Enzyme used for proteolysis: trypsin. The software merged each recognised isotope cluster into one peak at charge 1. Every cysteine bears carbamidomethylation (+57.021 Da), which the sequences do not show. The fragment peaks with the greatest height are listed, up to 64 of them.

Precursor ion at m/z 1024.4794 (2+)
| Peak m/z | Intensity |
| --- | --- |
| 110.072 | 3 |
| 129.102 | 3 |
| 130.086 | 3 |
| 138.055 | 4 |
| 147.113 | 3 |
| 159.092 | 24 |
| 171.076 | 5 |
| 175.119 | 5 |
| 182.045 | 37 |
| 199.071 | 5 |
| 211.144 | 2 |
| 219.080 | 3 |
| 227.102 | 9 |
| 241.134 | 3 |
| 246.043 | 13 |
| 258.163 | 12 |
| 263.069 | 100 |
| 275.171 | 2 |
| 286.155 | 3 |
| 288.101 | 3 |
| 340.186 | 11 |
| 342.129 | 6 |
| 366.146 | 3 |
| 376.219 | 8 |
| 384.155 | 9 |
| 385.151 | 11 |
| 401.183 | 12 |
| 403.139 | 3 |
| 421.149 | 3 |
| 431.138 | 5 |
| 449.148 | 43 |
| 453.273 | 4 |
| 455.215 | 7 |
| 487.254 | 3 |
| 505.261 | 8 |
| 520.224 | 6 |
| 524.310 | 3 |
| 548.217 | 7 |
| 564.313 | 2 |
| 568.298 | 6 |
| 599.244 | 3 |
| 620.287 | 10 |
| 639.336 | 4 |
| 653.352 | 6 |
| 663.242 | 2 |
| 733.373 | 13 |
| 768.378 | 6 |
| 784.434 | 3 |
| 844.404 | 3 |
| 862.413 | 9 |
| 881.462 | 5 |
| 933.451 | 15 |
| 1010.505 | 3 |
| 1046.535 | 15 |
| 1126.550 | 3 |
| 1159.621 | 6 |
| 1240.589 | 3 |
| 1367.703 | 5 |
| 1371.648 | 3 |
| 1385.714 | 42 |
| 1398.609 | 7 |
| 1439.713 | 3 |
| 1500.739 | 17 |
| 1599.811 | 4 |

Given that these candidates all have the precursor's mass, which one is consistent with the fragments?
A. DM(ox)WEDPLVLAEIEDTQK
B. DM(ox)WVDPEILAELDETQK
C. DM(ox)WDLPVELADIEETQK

B, sequence DM(ox)WVDPEILAELDETQK.

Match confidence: 0.99
Ions assigned: 129.102 -> y1-H2O | 130.086 -> y1-NH3 | 147.113 -> y1 | 159.092 -> immonium W | 199.071 -> b2-CH4SO | 227.102 -> int PE | 263.069 -> b2 | 275.171 -> y2 | 286.155 -> int WV | 340.186 -> int PEI | 342.129 -> int DPE | 376.219 -> y3 | 385.151 -> b3-CH4SO | 401.183 -> int WVD | 421.149 -> a3 | 431.138 -> b3-H2O | 449.148 -> b3 | 453.273 -> int PEIL | 455.215 -> int DPEI | 487.254 -> y4-H2O | 505.261 -> y4 | 520.224 -> a4 | 524.310 -> int PEILA | 548.217 -> b4 | 599.244 -> b5-CH4SO | 620.287 -> y5 | 653.352 -> int PEILAE | 663.242 -> b5 | 733.373 -> y6 | 844.404 -> y7-H2O | 862.413 -> y7 | 933.451 -> y8 | 1046.535 -> y9 | 1159.621 -> y10 | 1367.703 -> y12-H2O | 1385.714 -> y12 | 1500.739 -> y13 | 1599.811 -> y14